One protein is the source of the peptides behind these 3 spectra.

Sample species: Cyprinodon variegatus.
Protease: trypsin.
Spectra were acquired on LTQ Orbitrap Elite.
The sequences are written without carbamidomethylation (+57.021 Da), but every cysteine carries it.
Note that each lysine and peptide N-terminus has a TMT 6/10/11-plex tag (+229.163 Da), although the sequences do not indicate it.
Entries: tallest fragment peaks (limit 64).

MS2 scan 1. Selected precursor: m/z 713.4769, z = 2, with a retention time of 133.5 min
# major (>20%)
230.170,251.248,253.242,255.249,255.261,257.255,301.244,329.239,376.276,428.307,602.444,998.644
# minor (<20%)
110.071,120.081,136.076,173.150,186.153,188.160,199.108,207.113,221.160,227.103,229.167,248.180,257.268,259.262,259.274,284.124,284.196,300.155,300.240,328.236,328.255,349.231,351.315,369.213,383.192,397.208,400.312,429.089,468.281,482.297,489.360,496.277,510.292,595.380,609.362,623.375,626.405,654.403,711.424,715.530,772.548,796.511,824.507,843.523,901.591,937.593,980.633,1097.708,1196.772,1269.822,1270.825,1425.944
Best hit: VVPEGILIK
Probability correct: 99%
Next best: n/a
Annotation:
230.170 intact tag
284.124 int. PEG
284.196 int. GIL
300.155 int. EGI
301.244 a1
329.239 b1
376.276 y1
383.192 int. VPEG
397.208 int. PEGI
400.312 a2
428.307 b2
489.360 y2
510.292 int. PEGIL
602.444 y3
623.375 int. PEGILI
626.405 a4
654.403 b4
711.424 b5
715.530 y4
772.548 y5
796.511 a6
824.507 b6
901.591 y6
937.593 b7
980.633 y7-H2O
998.644 y7
1097.708 y8
1425.944 p

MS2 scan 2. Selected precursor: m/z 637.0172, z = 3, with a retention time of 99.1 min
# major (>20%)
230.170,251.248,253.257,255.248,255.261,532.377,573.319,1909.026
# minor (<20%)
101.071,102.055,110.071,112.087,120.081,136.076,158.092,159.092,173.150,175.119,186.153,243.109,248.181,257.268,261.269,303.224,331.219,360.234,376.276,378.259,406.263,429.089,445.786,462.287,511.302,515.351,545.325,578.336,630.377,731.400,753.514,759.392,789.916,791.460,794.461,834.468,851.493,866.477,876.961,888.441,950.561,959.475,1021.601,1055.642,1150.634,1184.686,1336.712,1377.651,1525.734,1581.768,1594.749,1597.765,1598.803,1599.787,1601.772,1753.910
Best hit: TNQWEAVGFDKR
Probability correct: 99%
Next best: n/a
Annotation:
101.071 immonium Q
102.055 immonium E
112.087 immonium R-NH3
120.081 immonium F
158.092 y1-NH3
159.092 immonium W
175.119 y1
230.170 intact tag
303.224 a1
331.219 b1
511.302 y7²⁺
515.351 y2-NH3
532.377 y2
545.325 a3
573.319 b3
630.377 y3-NH3
731.400 a4
759.392 b4
789.916 y11²⁺
794.461 y4
834.468 y5-NH3
851.493 y5
888.441 b5
950.561 y6
959.475 b6
1021.601 y7
1150.634 y8
1336.712 y9
1377.651 b10
1909.026 p

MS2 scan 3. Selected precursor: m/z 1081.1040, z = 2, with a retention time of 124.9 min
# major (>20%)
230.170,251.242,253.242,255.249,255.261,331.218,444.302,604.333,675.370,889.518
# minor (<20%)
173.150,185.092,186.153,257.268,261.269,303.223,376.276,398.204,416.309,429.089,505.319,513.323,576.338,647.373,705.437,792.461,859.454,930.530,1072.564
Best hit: TICAPSVNSLPSSIEK
Probability correct: 99%
Next best: n/a
Annotation:
185.092 int. PS
230.170 intact tag
303.223 a1
331.218 b1
376.276 y1
398.204 int. PSVN
416.309 a2
444.302 b2
505.319 y2
576.338 a3
604.333 b3
647.373 a4
675.370 b4
705.437 y4
792.461 y5
859.454 b6
889.518 y6
1072.564 b8

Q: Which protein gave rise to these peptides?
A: Complement C3-like (A0A3Q2EAS2).